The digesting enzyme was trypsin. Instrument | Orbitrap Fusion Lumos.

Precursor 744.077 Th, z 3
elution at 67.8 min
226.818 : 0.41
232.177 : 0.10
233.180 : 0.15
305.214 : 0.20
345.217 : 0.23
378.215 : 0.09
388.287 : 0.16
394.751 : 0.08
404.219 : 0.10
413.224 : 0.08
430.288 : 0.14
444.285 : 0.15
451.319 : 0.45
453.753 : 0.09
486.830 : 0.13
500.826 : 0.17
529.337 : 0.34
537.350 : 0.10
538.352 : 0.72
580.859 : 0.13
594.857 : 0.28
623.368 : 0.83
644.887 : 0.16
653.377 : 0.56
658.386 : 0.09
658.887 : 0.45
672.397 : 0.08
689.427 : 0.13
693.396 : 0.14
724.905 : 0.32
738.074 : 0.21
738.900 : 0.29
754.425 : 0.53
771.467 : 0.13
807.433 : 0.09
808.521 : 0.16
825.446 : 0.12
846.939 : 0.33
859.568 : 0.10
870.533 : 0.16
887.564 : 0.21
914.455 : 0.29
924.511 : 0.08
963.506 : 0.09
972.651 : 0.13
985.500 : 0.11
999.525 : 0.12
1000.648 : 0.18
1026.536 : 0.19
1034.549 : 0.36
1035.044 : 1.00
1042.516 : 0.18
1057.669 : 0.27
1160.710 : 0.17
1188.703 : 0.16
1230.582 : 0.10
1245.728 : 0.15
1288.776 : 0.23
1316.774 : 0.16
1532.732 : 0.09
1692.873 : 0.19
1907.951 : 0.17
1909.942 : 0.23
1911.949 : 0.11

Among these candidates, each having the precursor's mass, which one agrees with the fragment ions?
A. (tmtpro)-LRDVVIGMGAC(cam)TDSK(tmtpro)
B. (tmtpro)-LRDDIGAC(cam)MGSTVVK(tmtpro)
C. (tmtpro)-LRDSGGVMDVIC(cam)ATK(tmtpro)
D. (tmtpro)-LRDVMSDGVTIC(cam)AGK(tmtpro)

Candidate A. Matched b and y ions: 26 for A, 3 for B, 3 for C and 4 for D.

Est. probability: 0.99
Labelled peaks: 305.214 cleaved tag, 345.217 b3++, 394.751 b4++, 444.285 b5++, 451.319 y1, 500.826 b6++, 529.337 b7++, 538.352 y2, 594.857 b8++, 623.368 b9++, 653.377 y3, 658.887 b10++, 672.397 b3-NH3, 689.427 b3, 738.074 precursor-H2O+++, 738.900 b11++, 754.425 y4, 771.467 b4-NH3, 846.939 b13++, 859.568 a5, 870.533 b5-NH3, 887.564 b5, 914.455 y5, 972.651 a6, 985.500 y6, 1000.648 b6, 1042.516 y7, 1057.669 b7, 1160.710 a8, 1188.703 b8, 1230.582 y9, 1245.728 b9, 1288.776 a10, 1316.774 b10, 1692.873 b13